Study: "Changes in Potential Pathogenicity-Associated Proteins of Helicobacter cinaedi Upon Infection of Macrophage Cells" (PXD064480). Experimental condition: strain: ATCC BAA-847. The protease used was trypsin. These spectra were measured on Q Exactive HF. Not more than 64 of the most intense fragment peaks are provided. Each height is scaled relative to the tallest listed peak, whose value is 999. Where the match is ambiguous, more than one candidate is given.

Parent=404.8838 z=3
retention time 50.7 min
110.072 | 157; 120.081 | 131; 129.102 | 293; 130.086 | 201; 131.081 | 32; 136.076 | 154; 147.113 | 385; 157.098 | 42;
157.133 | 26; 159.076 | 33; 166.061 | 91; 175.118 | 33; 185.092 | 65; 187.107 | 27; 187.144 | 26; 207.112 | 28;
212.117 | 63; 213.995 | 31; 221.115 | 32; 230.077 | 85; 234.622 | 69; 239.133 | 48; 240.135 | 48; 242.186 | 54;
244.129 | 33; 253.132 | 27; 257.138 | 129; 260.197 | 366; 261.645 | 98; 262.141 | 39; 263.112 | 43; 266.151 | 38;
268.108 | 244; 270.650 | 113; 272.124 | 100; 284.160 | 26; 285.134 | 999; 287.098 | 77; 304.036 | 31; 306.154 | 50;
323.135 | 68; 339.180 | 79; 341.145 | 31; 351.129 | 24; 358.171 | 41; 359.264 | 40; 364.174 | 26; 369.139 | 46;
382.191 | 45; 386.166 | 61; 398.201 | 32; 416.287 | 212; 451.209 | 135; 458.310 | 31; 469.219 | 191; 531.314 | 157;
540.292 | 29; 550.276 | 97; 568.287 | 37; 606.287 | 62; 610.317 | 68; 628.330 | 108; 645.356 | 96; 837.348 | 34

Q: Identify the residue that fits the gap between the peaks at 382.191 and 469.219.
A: Here the gap is 87.028, a match for serine (S) with its residue mass of 87.032.

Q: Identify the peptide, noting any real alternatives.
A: FHPSVNDGVIK, probability 0.99

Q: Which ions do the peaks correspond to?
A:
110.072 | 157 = immonium H; 120.081 | 131 = immonium F; 129.102 | 293 = y1-H2O; 130.086 | 201 = y1-NH3; 131.081 | 32 = ?; 136.076 | 154 = ?; 147.113 | 385 = y1; 157.098 | 42 = internal GV;
157.133 | 26 = ?; 159.076 | 33 = ?; 166.061 | 91 = ?; 175.118 | 33 = ?; 185.092 | 65 = internal PS; 187.107 | 27 = internal SV; 187.144 | 26 = ?; 207.112 | 28 = ?;
212.117 | 63 = ?; 213.995 | 31 = ?; 221.115 | 32 = ?; 230.077 | 85 = internal ND; 234.622 | 69 = ?; 239.133 | 48 = ?; 240.135 | 48 = ?; 242.186 | 54 = y2-H2O;
244.129 | 33 = ?; 253.132 | 27 = ?; 257.138 | 129 = a2; 260.197 | 366 = y2; 261.645 | 98 = ?; 262.141 | 39 = ?; 263.112 | 43 = ?; 266.151 | 38 = internal PSV-H2O;
268.108 | 244 = ?; 270.650 | 113 = ?; 272.124 | 100 = internal DGV; 284.160 | 26 = internal PSV; 285.134 | 999 = b2; 287.098 | 77 = internal NDG; 304.036 | 31 = ?; 306.154 | 50 = ?;
323.135 | 68 = ?; 339.180 | 79 = ?; 341.145 | 31 = ?; 351.129 | 24 = ?; 358.171 | 41 = ?; 359.264 | 40 = y3; 364.174 | 26 = b3-H2O; 369.139 | 46 = ?;
382.191 | 45 = b3; 386.166 | 61 = internal VNDG; 398.201 | 32 = internal PSVN; 416.287 | 212 = y4; 451.209 | 135 = b4-H2O; 458.310 | 31 = ?; 469.219 | 191 = b4; 531.314 | 157 = y5;
540.292 | 29 = a5; 550.276 | 97 = b5-H2O; 568.287 | 37 = b5; 606.287 | 62 = ?; 610.317 | 68 = ?; 628.330 | 108 = y6-NH3; 645.356 | 96 = y6; 837.348 | 34 = b8-NH3